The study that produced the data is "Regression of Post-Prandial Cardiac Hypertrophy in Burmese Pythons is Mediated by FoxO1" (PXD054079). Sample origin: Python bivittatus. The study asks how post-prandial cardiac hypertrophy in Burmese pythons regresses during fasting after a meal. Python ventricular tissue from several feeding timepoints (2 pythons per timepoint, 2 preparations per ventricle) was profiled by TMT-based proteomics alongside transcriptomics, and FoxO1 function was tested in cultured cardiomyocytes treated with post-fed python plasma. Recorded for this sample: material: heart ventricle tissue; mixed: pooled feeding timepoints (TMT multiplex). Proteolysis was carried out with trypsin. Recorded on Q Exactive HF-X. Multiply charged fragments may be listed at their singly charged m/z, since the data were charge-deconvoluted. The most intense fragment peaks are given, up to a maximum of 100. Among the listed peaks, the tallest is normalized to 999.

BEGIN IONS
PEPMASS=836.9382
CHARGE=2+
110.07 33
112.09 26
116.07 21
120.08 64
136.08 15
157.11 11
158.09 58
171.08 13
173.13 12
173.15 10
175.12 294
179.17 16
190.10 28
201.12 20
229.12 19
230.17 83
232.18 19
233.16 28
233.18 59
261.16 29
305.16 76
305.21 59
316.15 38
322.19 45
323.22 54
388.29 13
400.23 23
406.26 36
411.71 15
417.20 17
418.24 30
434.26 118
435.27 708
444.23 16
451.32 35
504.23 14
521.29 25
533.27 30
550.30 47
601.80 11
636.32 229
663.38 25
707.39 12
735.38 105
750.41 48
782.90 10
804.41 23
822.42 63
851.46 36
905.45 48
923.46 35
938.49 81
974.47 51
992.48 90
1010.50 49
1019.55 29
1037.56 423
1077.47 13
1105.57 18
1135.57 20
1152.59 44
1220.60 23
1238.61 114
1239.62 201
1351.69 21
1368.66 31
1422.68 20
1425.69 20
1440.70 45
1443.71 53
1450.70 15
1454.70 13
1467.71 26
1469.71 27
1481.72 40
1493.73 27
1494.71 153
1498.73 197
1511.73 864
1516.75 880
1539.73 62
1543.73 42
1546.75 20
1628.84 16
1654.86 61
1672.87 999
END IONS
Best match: (+304.21)-ESDVSTSIDLFR
Conf.: 0.99
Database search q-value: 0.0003
Protein: Transforming growth factor-beta-induced protein ig-h3 (TGFBI, A0A9F2KUR0)
Position in protein: 380-391
Taxon: Python bivittatus
Observed mass: 1671.862 Da
Assignments: parent = 1672.87 | y3 = 435.27 | y9 = 1037.56 | y1 = 175.12 | b3 = 636.32 | y11 = 1239.62 | b1 = 434.26 | b9 = 1238.61 | b4 = 735.38 | b7-H2O = 992.48 | y8 = 938.49 | y2-NH3 = 305.16 | imm(F) = 120.08 | b5 = 822.42 | tag ion = 305.21 | y1-NH3 = 158.09 | b7 = 1010.50 | y6 = 750.41 | b6-H2O = 905.45 | y4 = 550.30 | y2 = 322.19 | y10 = 1152.59 | SID internal = 316.15 | y7 = 851.46 | a1 = 406.26 | b6 = 923.46 | y3-NH3 = 418.24 | y4-NH3 = 533.27 | LF internal = 261.16 | y9-H2O = 1019.55 | LF-CO internal = 233.16 | imm(R-NH3) = 112.09 | b2 = 521.29 | y5 = 663.38 | b9-H2O = 1220.60 | b5-H2O = 804.41 | b10 = 1351.69 | SI internal = 201.12 | y10-NH3 = 1135.57 | ID internal = 229.12 | b8-H2O = 1105.57 | TSID internal = 417.20 | a4 = 707.39 | SI-CO internal = 173.13 | y1-H2O = 157.11